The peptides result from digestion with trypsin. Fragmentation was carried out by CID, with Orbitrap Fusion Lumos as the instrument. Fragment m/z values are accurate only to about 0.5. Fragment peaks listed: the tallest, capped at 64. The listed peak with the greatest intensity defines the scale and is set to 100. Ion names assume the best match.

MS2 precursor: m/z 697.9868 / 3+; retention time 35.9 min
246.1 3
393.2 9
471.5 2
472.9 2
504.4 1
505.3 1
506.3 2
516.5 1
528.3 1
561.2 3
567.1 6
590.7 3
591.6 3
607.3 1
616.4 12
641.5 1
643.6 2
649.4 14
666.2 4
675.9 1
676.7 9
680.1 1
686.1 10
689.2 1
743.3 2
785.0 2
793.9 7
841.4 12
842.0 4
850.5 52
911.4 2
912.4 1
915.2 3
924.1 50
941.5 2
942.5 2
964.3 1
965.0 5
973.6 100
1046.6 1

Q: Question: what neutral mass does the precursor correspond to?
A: The neutral mass is 2090.939 Da, from (m/z − 1.00728) × 3.

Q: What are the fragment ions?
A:
973.6 b15^2+
850.5 b13^2+
924.1 b14^2+
841.4 b13-H2O^2+
686.1 b10^2+
393.2 y3
793.9 b12^2+
915.2 b14-H2O^2+
246.1 y2
785.0 b12-H2O^2+
743.3 b11^2+
941.5 b6

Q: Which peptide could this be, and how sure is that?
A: [+229.1629]-HDSEQDNSDNNTIFVQ
P(correct): 0.99

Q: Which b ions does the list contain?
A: b6, b10, b11, b12, b13, b14 and b15.